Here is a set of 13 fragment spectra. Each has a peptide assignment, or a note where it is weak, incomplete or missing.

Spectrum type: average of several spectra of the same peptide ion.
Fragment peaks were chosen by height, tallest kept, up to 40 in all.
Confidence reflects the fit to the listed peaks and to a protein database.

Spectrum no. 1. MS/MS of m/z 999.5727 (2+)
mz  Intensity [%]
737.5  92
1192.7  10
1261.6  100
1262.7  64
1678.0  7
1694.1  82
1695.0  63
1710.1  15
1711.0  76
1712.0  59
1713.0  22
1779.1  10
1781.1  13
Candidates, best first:
1) (+304.21)-K(+304.21)AWPYVQNDLR (confidence 60%)
Marked peaks:
1261.6,y10
737.5,b1
1711.0,b9
1262.7,y10 iso1
1712.0,b9 iso1

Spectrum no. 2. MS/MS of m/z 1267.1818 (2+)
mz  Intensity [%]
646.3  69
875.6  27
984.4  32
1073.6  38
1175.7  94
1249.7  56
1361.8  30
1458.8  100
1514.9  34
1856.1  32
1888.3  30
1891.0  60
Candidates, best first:
1) (+304.21)-LPEGFEVVAQSAQGAVAALESR (confidence 60%)
Marked peaks:
1175.7,b8
646.3,y6
1514.9,b12-H2O
1888.3,b16

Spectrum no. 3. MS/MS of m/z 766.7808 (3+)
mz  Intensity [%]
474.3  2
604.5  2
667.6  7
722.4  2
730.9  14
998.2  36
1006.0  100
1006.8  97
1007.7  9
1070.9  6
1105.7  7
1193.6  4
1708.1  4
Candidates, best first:
1) (+304.21)-VLDK(+304.21)EGTGFVAVADLR (confidence 60%)
Marked peaks:
1006.0,b14^2+
1105.7,y11
667.6,b7-H2O^2+
1708.1,b11-H2O
1193.6,b5
604.5,a3
474.3,y4

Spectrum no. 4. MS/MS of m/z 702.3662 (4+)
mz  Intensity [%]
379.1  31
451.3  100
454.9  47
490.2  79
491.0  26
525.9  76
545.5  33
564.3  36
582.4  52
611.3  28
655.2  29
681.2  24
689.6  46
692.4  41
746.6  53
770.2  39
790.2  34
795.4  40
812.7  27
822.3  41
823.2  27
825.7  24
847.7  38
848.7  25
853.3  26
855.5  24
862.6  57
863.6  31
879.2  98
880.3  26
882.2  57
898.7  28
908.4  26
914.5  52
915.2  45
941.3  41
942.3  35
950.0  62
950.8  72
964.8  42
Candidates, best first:
1) (+304.21)-SGC(+57.02)EGIAAINTIMSVMGIDMK(+304.21) (confidence 90%)
Marked peaks:
451.3,y1
879.2,y13^2+
950.0,y15^2+
746.6,b12^2+
582.4,y2
914.5,y14^2+
795.4,b5
908.4,b6
855.5,b14^2+

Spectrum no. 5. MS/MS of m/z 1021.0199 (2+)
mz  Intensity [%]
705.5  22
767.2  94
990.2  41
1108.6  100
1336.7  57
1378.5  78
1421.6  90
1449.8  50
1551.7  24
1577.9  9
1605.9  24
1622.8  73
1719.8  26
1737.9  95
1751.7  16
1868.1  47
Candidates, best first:
1) (+304.21)-DATLNDVAGLFC(+57.02)GLDR (confidence 90%)
Marked peaks:
767.2,y6
1421.6,b11
1336.7,y12
1449.8,y13
705.5,b4
1751.7,b14

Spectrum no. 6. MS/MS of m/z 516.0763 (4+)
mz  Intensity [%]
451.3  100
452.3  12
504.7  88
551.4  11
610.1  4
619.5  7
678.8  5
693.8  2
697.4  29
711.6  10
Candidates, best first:
1) (+304.21)-AGIALSDK(+304.21)FVK(+304.21) (confidence 60%)
Marked peaks:
451.3,y1
697.4,y3
452.3,y1 iso1

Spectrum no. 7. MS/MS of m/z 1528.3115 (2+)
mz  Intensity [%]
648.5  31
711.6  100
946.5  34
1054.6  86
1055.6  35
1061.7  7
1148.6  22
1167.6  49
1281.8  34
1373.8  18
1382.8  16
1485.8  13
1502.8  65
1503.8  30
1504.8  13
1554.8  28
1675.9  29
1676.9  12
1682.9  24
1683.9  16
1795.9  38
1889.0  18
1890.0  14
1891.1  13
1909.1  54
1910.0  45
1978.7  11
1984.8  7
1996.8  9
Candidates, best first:
1) (+304.21)-MLVYQDLLTGDELLSDSFPYK(+304.21) (confidence 90%)
Marked peaks:
711.6,y3
1054.6,b6
1502.8,y10
1909.1,b14
1167.6,b7
1910.0,b14 iso1
1795.9,b13
1055.6,b6 iso1
648.5,b3
1503.8,y10 iso1
1682.9,b12
1889.0,y14
1373.8,y9
1683.9,b12 iso1
1890.0,y14 iso1
1485.8,y10-NH3

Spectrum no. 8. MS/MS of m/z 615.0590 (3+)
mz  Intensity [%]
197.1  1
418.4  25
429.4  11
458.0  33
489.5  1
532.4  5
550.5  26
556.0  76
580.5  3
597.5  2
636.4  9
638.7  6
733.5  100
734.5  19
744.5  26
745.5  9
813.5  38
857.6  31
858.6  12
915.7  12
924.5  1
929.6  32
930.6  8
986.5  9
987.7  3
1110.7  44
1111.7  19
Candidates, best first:
1) (+304.21)-NILVIGPVPGQK(+304.21) (confidence 99%)
Marked peaks:
733.5,y4
556.0,b8^2+
1110.7,b8
458.0,b6^2+
929.6,y6
857.6,b5
550.5,y8^2+
744.5,b4
734.5,y4 iso1
1111.7,b8 iso1
858.6,b5 iso1
429.4,b5^2+
986.5,y7
636.4,y3
745.5,b4 iso1
930.6,y6 iso1
532.4,b2

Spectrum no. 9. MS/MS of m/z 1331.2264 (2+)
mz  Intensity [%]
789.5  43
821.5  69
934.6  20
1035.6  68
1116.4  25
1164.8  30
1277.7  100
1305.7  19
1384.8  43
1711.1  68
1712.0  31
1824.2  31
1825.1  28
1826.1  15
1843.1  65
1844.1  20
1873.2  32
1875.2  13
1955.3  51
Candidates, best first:
1) (+304.21)-QLENYK(+304.21)NETILFEQQR (confidence 90%)
Marked peaks:
1277.7,y10
1955.3,b11
1384.8,b6
789.5,b4
1873.2,y12
1116.4,b13^2+
934.6,b5-H2O

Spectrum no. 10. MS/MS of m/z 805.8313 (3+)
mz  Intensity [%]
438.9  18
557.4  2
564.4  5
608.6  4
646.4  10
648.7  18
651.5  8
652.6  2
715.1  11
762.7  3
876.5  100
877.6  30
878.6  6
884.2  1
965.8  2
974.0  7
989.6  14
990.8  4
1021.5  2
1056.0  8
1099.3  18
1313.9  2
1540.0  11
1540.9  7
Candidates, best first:
1) (+304.21)-AERPELLTVILPQSLK(+304.21) (confidence 90%)
Marked peaks:
876.5,y5
877.6,y5 iso1
648.7,b9-H2O^2+
438.9,y5^2+
989.6,y6
1540.0,b11
651.5,y3
1540.9,b11 iso1
974.0,b15-H2O^2+
564.4,y2
557.4,b7^2+
652.6,y3 iso1
1313.9,b9

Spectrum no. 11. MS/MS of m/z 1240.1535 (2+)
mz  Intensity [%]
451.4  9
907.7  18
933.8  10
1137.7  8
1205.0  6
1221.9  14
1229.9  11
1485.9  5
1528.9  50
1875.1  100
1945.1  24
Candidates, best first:
1) (+304.21)-VMAPFTPFFTETLYQNLR (confidence 60%)
Marked peaks:
1528.9,y12
1945.1,y16
907.7,y7
933.8,b6-H2O
1137.7,y9

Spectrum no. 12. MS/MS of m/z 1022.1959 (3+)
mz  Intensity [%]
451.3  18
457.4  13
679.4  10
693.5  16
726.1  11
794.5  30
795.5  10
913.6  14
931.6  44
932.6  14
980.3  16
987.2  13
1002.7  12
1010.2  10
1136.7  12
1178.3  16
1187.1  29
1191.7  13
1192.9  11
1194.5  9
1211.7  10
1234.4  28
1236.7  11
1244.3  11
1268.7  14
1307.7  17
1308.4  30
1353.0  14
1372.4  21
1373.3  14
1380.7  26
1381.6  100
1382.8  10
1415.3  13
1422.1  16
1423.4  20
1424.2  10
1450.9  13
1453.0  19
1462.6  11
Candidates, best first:
1) (+304.21)-GWMSEQMGGLSYLEFLHTLEK(+304.21) (confidence 90%)
Marked peaks:
1381.6,b10
931.6,y5
794.5,y4
451.3,y1
1307.7,b20^2+
693.5,y3
1268.7,b9
932.6,y5 iso1
913.6,y5-H2O
1191.7,y7
1211.7,b8
795.5,y4 iso1
679.4,b3
1382.8,b10 iso1
1194.5,b8-NH3

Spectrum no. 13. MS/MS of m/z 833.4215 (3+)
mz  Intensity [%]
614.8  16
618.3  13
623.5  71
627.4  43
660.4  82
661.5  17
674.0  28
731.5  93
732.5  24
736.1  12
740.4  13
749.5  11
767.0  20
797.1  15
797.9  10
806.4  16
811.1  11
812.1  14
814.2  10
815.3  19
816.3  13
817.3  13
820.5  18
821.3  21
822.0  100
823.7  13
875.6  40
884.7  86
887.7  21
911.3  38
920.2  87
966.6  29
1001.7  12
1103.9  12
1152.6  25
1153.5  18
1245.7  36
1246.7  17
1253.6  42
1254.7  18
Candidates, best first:
1) (+304.21)-DMSTVQN(+0.98)ATPFNGVAPSTTVR (confidence 80%)
2) (+304.21)-DMSTVQ(+0.98)NATPFNGVAPSTTVR (confidence 10%)
Marked peaks (top candidate):
731.5,y7
920.2,b15^2+
884.7,b14^2+
660.4,y6
623.5,y12^2+
1253.6,b9
875.6,b14-H2O^2+
911.3,b15-H2O^2+
1245.7,y12
966.6,b6
674.0,y13^2+
1152.6,b8
732.5,y7 iso1
887.7,y9
767.0,y15^2+
820.5,b5-H2O
1254.7,b9 iso1
1153.5,b8 iso1
661.5,y6 iso1
1246.7,y12 iso1
806.4,b12^2+
740.4,b11-H2O^2+
1001.7,y10
749.5,b11^2+

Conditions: Sample: Arabidopsis thaliana. Peptide fragmentation: CID. The fragment scans are low resolution (about ±0.5 m/z).